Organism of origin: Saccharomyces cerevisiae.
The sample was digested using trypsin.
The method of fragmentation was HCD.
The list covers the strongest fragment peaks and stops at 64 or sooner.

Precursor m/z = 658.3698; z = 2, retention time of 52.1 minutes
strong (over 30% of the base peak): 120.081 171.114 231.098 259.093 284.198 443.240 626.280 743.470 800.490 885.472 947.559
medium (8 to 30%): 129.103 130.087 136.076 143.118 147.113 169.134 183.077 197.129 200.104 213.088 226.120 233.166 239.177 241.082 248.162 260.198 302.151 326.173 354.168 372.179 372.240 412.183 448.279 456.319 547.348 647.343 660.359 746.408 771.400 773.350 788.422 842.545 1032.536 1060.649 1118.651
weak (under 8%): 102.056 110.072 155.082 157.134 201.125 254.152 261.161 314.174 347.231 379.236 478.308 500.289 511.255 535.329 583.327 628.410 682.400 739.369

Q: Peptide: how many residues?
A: 12 residues long.

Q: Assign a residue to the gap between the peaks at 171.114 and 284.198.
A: For a gap of 113.084, the match is leucine or isoleucine (L/I), with residue mass 113.084.

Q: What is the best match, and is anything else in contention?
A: VAIFPQGEVDIK (firm)

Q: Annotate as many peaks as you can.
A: {"147.113": "y1 +K", "260.198": "y2 +I", "660.359": "y6", "788.422": "y7 +Q", "885.472": "y8 +P", "443.240": "y8(2+)", "1032.536": "y9 +F", "171.114": "b2 +VA", "284.198": "b3 +I", "129.103": "y1-H2O", "130.087": "y1-NH3", "143.118": "a2", "412.183": "PQGE internal", "511.255": "PQGEV internal", "626.280": "PQGEVD internal", "102.056": "immonium E", "120.081": "immonium F"}